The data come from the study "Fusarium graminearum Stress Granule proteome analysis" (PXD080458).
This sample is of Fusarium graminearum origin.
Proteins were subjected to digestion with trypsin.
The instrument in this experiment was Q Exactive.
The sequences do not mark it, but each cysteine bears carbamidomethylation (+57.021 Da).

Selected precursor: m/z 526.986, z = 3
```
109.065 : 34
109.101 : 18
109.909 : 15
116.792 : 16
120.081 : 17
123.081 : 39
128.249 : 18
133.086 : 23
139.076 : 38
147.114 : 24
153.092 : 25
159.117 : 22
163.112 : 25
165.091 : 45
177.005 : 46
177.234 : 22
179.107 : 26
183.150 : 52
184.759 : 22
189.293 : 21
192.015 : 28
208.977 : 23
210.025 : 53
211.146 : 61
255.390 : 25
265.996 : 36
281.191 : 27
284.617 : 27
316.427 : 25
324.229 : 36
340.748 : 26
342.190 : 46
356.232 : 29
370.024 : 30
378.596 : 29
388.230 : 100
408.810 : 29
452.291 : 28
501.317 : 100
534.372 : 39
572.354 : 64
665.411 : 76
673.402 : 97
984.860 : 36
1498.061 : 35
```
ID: GAPIIPLMLTAIAAAR
Chance of being right: 0.90
Modifications: none
Formula: C72H127N19O18S
Monoisotopic mass: 1577.9327 Da
Bond coverage: 5 of 15
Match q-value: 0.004
Protein match: Indoleamine 2,3-dioxygenase (FUG_LOCUS477474, A0A2H3HFH4)
Residues: 171-186
Protein's organism: Gibberella zeae
Measured neutral mass: 1577.936 Da
Order not shown by the fragments: G1-I5, P6-L9, A13-R16
Peak labels: 388.230 (y4) | 501.317 (y5) | 572.354 (y6) | 673.402 (y7) | 452.291 (b5) | 324.229 (int. PII) | 665.411 (int. PIIPLM)